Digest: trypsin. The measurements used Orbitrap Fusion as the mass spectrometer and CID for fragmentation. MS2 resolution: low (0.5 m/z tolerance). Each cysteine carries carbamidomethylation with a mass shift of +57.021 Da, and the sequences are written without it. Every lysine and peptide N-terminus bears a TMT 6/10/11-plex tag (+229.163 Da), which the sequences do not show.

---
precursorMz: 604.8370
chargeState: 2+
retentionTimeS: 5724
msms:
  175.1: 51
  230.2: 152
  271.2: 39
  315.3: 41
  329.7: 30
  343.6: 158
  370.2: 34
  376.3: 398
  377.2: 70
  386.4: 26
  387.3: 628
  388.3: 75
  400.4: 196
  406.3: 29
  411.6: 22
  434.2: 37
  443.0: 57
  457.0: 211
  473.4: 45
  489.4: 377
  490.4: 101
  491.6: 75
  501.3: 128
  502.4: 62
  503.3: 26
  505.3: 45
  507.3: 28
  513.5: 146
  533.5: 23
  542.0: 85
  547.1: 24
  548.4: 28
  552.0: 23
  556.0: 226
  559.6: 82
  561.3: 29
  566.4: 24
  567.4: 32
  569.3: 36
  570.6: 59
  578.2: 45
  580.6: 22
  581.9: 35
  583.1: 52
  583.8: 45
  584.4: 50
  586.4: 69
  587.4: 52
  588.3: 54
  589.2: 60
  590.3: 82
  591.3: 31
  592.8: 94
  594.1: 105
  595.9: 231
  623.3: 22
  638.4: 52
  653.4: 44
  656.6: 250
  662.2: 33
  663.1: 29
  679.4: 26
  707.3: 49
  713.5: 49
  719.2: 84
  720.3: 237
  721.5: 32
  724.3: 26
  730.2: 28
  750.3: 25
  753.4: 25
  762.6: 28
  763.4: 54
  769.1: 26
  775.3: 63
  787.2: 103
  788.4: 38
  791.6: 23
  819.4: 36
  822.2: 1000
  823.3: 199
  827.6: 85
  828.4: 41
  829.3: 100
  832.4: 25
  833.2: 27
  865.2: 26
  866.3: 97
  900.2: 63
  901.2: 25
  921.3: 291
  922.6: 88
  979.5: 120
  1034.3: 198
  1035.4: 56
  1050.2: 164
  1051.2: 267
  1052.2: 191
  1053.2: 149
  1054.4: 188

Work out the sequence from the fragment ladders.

The neutral mass is 1207.659 Da for the 2+ precursor at m/z 604.8370.

For the b series, read from the N-terminus and start from a proton (1.007):
b2 434.2: +433.2 = a gap (could be F + G, or G + M(+15.99), after taking off the terminal +229.16, in either order)
b3 594.1: +159.9 = C(+57.02)
b4 707.3: +113.2 = L/I
b5 822.2: +114.9 = D
b6 921.3: +99.1 = V
b7 1034.3: +113.0 = L/I
MH+ - H2O - last b ion: 156.4 = R

These steps get as far as (433.2 Da)CLDVLR, leaving the gaps open. L is written for L/I.

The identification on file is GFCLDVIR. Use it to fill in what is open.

433.2 = [+229.1629]-GF (calculated 433.253)
The whole peptide comes to 1207.659 Da, against 1207.659 measured.

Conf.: 99%
Fragment ions: b2+ (434.2) | b3+ (594.1) | prec-H2O++ (595.9) | b4+ (707.3) | y6+ (775.3) | b5+ (822.2) | b5+ isotope (823.3) | b6+ (921.3) | b7+ (1034.3) | b7+ isotope (1035.4)